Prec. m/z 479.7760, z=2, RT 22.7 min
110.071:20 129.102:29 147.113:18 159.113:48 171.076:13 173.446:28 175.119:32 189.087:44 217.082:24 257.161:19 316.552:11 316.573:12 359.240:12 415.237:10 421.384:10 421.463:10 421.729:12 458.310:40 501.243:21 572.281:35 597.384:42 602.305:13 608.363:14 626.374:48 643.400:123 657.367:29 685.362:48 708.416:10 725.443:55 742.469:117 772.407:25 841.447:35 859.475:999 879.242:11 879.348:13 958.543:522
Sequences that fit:
- SEQRAIRV - 0.98
Precursor mass error: +1.9 ppm
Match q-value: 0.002
Protein: Syntaxin-18 (STX18, Q9P2W9)
Position in protein: 150-157
Species: Homo sapiens
Neutral mass: 957.537 Da
Stretches of unproven order: S1-E2, Q3-R4, R7-V8
Fragment assignments: 189.087 = a2, 217.082 = b2, 257.161 = y2-NH3, 458.310 = y4, 501.243 = b4, 572.281 = b5, 597.384 = y5-NH3, 657.367 = a6, 685.362 = b6, 725.443 = y6-NH3, 742.469 = y6, 958.543 = precursor

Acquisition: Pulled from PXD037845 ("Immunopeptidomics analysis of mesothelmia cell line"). Organism(s): Homo sapiens. The samples were not digested with a protease. Instrument of acquisition: Orbitrap Fusion.